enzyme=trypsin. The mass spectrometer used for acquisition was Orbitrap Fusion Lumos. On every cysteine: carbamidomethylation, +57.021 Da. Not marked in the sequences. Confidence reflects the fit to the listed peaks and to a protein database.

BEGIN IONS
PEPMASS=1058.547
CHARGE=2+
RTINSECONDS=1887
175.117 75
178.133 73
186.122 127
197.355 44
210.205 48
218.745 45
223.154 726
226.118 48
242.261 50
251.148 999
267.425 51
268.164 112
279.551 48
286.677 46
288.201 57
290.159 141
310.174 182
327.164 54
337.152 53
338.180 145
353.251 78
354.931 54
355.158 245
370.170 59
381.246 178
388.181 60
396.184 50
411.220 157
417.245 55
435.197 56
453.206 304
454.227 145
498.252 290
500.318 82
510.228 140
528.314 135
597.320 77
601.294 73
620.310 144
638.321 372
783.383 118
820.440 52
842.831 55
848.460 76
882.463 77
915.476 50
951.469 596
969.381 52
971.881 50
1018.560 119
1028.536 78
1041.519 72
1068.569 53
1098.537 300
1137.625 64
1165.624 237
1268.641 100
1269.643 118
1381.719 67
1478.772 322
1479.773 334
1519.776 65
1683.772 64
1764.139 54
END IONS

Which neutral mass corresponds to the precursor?
Neutral mass: 2115.079 Da; formula: (m/z − 1.00728) × 2.

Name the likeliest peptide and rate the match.
HLSDGKPLGIFPAGEVSTYK
Estimated confidence: confident, 99%

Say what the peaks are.
mz,ion
310.174,y2 +YK
411.220,y3 +T
498.252,y4 +S
597.320,y5 +V
783.383,y7 +GE
951.469,y9 +PA
1098.537,y10 +F
1268.641,y12 +GI
1381.719,y13 +L
1478.772,y14 +P
251.148,b2 +HL
338.180,b3 +S
453.206,b4 +D
510.228,b5 +G
638.321,b6 +K
848.460,b8 +PL
1018.560,b10 +GI
1165.624,b11 +F
1519.776,b15
435.197,b4-H2O
620.310,b6-H2O
223.154,a2
1137.625,a11
186.122,internal GK
226.118,internal PAG
268.164,internal PLG
355.158,internal PAGE
381.246,internal PLGI
388.181,internal SDGK
454.227,internal PAGEV
528.314,internal PLGIF
1269.643,y12 M+1
1479.773,y14 M+1

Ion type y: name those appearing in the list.
y2, y3, y4, y5, y7, y9, y10, y12, y13 and y14.